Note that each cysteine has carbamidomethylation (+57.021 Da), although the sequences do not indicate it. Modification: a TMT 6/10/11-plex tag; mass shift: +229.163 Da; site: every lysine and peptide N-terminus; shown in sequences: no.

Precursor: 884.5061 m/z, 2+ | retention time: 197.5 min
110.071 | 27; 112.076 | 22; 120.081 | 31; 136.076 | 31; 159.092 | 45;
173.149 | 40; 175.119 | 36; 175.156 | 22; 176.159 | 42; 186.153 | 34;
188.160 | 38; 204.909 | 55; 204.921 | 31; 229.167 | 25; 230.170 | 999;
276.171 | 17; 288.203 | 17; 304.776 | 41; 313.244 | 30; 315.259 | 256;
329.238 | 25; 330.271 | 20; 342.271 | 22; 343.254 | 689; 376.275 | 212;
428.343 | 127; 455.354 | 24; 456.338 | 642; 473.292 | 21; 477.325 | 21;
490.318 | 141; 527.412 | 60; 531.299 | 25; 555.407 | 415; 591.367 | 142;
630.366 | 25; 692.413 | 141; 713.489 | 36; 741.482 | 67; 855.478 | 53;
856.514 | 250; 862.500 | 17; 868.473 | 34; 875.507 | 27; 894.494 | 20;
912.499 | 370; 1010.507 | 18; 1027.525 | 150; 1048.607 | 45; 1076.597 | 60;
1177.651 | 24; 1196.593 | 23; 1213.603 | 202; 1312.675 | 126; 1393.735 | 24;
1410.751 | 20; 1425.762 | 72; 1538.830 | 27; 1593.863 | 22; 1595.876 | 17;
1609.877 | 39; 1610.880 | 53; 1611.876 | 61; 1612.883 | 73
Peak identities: [(376.28, "y(1) +K"), (490.32, "y(2) +N"), (591.37, "y(3) +T"), (692.41, "y(4) +T"), (855.48, "y(5) +Y"), (912.50, "y(6) +G"), (1027.53, "y(7) +D"), (1213.60, "y(8) +W"), (1312.68, "y(9) +V"), (1425.76, "y(10) +I"), (343.25, "b(1) +L"), (456.34, "b(2) +I"), (555.41, "b(3) +V"), (741.48, "b(4) +W"), (856.51, "b(5) +D"), (1076.60, "b(7) +GY"), (1177.65, "b(8) +T"), (473.29, "y(2)-NH3"), (894.49, "y(6)-H2O"), (1010.51, "y(7)-NH3"), (315.26, "a(1)"), (428.34, "a(2)"), (527.41, "a(3)"), (713.49, "a(4)"), (1048.61, "a(7)"), (875.51, "prec-H2O(2+)"), (136.08, "imm. Y"), (159.09, "imm. W"), (230.17, "cleaved tag")]
Proposed sequence: LIVWDGYTTNK
Est. probability: 99%
Modifications: only the fixed ones
Intensity explained: 83%
Protein: Guanine nucleotide-binding protein subunit beta (A0A8F3BZR8)
Residues: 81-91

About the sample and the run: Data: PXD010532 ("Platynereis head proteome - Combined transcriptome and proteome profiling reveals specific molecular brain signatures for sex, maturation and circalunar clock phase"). Sample origin: Platynereis dumerilii. Pools of 6 heads; protein recovered from RNA-column flow-through, acetone precipitation, FASP trypsin digestion, TMT sixplex labelling, multiplexed; nano-RSLC C18 4 h gradient on Q Exactive Orbitrap, data-dependent acquisition. Experimental condition: material: head; time: immature; mixed in run: new moon and free-running full moon, immature heads. The sample was digested using trypsin. Spectra were recorded on Q Exactive using HCD fragmentation.